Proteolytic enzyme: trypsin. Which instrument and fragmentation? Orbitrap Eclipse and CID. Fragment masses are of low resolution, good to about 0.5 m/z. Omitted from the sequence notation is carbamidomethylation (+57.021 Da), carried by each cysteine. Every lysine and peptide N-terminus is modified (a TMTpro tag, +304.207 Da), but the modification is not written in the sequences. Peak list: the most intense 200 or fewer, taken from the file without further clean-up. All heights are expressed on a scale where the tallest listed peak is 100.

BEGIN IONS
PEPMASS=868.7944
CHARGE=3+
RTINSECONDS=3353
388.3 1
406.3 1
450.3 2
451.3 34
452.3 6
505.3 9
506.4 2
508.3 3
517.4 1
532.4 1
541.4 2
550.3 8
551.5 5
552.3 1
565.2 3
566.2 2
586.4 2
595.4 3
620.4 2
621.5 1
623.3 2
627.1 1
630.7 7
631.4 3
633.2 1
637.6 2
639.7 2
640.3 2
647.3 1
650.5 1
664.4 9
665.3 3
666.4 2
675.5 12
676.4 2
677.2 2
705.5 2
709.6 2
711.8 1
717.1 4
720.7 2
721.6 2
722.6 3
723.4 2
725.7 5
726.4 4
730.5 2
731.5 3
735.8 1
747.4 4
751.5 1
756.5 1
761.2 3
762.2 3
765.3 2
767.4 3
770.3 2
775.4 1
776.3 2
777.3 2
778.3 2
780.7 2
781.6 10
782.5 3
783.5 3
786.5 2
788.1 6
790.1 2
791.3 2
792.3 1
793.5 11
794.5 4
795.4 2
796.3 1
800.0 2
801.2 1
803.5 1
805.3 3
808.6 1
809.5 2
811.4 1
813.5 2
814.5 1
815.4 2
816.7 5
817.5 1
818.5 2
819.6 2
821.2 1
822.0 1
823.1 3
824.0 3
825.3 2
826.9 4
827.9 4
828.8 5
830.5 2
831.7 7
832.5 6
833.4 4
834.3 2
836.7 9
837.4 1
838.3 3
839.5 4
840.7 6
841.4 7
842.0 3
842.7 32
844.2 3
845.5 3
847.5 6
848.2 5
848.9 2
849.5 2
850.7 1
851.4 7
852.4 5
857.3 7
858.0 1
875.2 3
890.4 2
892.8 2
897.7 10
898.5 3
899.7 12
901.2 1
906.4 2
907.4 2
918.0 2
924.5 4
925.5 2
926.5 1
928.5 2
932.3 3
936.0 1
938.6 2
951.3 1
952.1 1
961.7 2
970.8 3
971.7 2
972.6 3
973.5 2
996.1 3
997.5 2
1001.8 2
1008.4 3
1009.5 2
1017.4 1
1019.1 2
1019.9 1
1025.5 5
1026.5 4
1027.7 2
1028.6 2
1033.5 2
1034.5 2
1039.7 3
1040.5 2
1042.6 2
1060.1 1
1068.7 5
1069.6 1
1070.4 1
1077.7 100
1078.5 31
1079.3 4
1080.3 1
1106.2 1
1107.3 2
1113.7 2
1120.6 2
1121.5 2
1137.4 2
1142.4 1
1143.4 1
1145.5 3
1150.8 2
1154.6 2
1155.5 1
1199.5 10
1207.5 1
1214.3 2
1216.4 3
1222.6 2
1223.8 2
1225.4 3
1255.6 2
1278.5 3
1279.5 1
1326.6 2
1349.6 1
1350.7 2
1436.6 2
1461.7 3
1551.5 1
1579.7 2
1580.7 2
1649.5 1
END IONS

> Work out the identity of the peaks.
451.3,y1
452.3,y1 isotope
505.3,b2
506.4,b2 isotope
550.3,y2
664.4,y3
665.3,y3 isotope
675.5,b12(2+)
730.5,b5
781.6,b14-18(2+)
793.5,y4
794.5,y4 isotope
836.7,y13(2+)
897.7,b16-18(2+)
924.5,y5
925.5,y5 isotope
1025.5,y6
1026.5,y6 isotope
1077.7,b19(2+)
1120.6,b9
1255.6,y8

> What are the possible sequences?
{"TVPGATTTSSAATETMENVK": "very high, 99%"}

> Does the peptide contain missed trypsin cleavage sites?
Zero.